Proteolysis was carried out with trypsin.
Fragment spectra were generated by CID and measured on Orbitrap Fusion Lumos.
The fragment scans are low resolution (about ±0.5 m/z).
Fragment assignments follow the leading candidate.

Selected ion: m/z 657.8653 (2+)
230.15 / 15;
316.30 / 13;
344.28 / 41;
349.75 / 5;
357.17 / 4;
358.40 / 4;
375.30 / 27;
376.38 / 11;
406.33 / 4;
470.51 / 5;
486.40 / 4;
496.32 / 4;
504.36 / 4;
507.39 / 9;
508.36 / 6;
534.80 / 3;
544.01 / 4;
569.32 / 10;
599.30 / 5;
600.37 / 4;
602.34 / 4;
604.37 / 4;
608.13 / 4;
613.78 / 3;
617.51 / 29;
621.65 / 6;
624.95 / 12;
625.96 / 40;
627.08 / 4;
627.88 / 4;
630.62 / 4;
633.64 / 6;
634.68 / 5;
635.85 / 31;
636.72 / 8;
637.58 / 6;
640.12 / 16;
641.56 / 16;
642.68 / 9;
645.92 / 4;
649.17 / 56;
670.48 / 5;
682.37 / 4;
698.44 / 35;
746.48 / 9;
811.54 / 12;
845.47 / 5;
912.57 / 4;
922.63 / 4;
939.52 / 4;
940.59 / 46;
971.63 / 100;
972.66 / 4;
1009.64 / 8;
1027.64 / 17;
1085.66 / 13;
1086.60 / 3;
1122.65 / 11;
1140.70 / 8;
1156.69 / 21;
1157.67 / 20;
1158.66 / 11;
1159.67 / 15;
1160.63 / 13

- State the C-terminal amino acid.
  Residue: arginine (R).

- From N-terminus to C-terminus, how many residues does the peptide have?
  9 residues long.

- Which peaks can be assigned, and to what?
  971.63 y8 | 649.17 prec-18^2+ | 940.59 b6 | 344.28 b1 | 698.44 b4 | 617.51 y5 | 375.30 y3 | 1027.64 b7 | 316.30 a1 | 811.54 b5 | 1122.65 b8-18 | 569.32 b3 | 746.48 y6 | 1140.70 b8 | 1009.64 b7-18 | 670.48 a4 | 972.66 y8 isotope | 912.57 a6 | 504.36 y4 | 922.63 b6-18

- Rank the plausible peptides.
  (+229.16)-NPQELESIR
Probability correct: 0.99

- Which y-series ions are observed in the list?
  y3, y4, y5, y6 and y8.